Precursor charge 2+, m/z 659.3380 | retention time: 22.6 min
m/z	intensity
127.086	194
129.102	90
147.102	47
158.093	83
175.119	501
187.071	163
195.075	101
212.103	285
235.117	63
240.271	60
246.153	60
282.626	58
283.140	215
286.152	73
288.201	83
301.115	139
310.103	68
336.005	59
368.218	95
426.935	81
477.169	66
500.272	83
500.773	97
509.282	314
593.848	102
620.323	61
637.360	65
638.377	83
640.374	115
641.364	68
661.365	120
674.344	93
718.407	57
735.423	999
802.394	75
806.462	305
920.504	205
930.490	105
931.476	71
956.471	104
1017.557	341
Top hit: ADNPNAPHNIVR
Confidence: almost certain
Other candidates: -
Theoretical neutral mass: 1316.6585 Da; Precursor error: +2.2 ppm; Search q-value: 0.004; Organism: Salpingoeca rosetta
Assignments: 158.093 y1-NH3, 175.119 y1, 187.071 b2, 212.103 internal NP, 235.117 internal PH, 283.140 internal PNA, 301.115 b3, 368.218 y6 2+, 500.773 y9-NH3 2+, 509.282 y9 2+, 638.377 y5, 718.407 y6-NH3, 735.423 y6, 806.462 y7, 920.504 y8, 1017.557 y9

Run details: The sample was digested using trypsin.